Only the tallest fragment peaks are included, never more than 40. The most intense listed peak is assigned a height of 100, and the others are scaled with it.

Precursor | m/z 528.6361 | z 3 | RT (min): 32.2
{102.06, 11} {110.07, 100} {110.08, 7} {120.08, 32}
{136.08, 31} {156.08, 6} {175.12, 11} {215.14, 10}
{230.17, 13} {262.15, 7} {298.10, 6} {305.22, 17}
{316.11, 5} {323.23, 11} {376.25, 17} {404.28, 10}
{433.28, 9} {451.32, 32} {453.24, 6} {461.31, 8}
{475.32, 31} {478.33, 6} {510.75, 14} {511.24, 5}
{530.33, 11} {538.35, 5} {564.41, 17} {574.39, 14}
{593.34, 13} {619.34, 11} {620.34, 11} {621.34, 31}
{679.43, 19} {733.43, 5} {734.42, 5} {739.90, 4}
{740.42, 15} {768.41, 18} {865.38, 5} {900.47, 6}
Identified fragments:
451.32 y(1) +K(tmtpro)
564.41 y(2) +L
679.43 y(3) +D
404.28 b(1) +(tmtpro)-V
461.31 b(2) +G
621.34 b(3) +C(cam)
768.41 b(4) +F
453.24 b(5)^2 +H
510.75 b(6)^2 +D
593.34 a(3)
740.42 a(4)
110.07 H immonium
120.08 F immonium
305.22 cleaved tag
Proposed peptide: (tmtpro)-VGC(cam)FHDLK(tmtpro) (prob. 0.99)
Calculated mass: 1582.8787 Da
Error: +4.9 ppm
Share of listed intensity explained: 56%
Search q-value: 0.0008
Protein: Protein PTHB1 (Bbs9, Q811G0)
Position in protein: 335-342
Protein's organism: Mus musculus

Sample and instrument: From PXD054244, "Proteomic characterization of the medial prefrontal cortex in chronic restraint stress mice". Organism(s): Mus musculus. Experimental condition: material: medial prefrontal cortex. Peptides were generated by digestion with trypsin. The instrument was Orbitrap Fusion Lumos.